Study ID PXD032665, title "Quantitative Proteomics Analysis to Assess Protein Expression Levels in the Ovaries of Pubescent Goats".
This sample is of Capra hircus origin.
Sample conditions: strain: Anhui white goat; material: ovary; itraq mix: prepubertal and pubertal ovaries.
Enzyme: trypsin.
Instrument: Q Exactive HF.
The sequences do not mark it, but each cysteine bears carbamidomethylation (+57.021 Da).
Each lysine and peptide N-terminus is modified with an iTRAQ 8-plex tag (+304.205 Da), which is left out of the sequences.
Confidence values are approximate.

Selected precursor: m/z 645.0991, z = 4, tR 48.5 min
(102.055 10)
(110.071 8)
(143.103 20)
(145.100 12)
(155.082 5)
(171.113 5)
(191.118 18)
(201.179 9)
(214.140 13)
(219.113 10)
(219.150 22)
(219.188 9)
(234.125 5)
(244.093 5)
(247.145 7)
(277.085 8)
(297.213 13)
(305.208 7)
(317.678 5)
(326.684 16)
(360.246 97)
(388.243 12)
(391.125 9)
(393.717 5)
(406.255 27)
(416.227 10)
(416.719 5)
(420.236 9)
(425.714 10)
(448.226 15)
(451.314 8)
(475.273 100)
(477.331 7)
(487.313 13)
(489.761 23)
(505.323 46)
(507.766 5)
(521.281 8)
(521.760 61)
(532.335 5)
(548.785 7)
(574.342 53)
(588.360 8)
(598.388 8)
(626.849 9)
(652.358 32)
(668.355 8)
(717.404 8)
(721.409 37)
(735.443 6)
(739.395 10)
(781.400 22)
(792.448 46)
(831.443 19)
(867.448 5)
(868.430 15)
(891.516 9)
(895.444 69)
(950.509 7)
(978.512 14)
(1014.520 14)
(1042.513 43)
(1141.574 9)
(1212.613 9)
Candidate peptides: {"N(+0.98)TFAEVTGLSPGVTYHFK": "80%"}
Interpreted peaks:
102.055	imm(E)
110.071	imm(H)
420.236	b(1)
451.314	y(1)
521.281	b(2)
598.388	y(2)
626.849	y(8)++
668.355	b(3)
735.443	y(3)
739.395	b(4)
868.430	b(5)